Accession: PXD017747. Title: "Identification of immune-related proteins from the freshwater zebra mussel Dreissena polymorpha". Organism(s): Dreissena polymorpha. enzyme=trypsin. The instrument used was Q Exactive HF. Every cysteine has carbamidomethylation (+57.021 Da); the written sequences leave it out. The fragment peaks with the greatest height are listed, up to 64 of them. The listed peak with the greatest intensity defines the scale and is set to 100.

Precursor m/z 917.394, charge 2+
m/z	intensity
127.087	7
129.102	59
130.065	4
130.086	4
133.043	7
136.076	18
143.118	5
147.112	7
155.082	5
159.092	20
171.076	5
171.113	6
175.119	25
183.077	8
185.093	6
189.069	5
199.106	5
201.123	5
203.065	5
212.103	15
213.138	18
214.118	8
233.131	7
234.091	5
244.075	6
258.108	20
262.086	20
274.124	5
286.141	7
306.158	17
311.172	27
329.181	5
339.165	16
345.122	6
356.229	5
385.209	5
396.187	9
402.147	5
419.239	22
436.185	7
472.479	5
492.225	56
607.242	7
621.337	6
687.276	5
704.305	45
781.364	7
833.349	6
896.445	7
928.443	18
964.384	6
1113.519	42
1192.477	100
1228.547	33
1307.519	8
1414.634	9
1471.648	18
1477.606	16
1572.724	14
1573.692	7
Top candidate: CTTGWDGQFCTTPFR
Confidence: fairly high, 90%
Alternative assignments: none found
Chemical formula: C79H112N22O25S2 | Monoisotopic mass: 1832.7610 Da | Bond coverage: 10 of 14 | Measured neutral mass: 1832.773 Da
Peaks accounted for:
ion	m/z
y1	175.119
y3	419.239
y5	621.337
y6	781.364
y7	928.443
y9	1113.519
y10	1228.547
y11	1414.634
y12	1471.648
b2	262.086
b2-18	244.075
b3-18	345.122
b4-18	402.147
a1	133.043
a2	234.091
W immonium	159.092